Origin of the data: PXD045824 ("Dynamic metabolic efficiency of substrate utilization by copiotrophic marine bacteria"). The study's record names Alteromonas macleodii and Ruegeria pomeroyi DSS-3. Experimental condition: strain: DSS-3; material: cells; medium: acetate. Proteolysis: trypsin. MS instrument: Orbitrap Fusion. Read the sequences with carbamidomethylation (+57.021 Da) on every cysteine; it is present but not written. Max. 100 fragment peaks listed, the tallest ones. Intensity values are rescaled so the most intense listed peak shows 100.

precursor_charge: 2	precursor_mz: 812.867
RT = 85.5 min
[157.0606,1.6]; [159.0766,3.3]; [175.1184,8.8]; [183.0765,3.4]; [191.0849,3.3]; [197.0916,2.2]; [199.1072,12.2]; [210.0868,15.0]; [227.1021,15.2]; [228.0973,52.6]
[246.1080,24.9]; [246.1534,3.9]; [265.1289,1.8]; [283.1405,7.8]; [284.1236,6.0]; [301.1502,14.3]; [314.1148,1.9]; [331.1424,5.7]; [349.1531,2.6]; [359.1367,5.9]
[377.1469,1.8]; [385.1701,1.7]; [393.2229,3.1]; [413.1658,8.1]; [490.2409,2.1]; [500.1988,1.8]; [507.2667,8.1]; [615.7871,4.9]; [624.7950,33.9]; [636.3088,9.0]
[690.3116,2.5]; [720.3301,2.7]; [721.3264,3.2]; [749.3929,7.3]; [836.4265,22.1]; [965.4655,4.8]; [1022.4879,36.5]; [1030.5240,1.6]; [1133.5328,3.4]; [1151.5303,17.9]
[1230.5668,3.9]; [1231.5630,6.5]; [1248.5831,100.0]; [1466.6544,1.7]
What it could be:
- ASSMPEGESLENFAR, probability 99%
Modifications: none | Chemical formula: C67H105N19O26S | Monoisotopic mass: 1623.7199 Da | Bonds covered: 13 of 14 | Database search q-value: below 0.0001 | Precursor neutral mass: 1623.719 Da | Order not shown by the fragments: A1-S2
Explained peaks:
* 175.1184 = y1
* 246.1534 = y2
* 393.2229 = y3
* 507.2667 = y4
* 636.3088 = y5
* 749.3929 = y6
* 836.4265 = y7
* 965.4655 = y8
* 1022.4879 = y9
* 1151.5303 = y10
* 1248.5831 = y11
* 624.7950 = y11 2+
* 690.3116 = y12 2+
* 1466.6544 = y13
* 159.0766 = b2
* 246.1080 = b3
* 377.1469 = b4
* 490.2409 = y4-NH3
* 1230.5668 = y11-H2O
* 1231.5630 = y11-NH3
* 615.7871 = y11-H2O 2+
* 228.0973 = b3-H2O
* 359.1367 = b4-H2O
* 349.1531 = a4
* 199.1072 = internal PE-CO
* 227.1021 = internal PE
* 284.1236 = internal PEG
* 413.1658 = internal PEGE
* 500.1988 = internal PEGES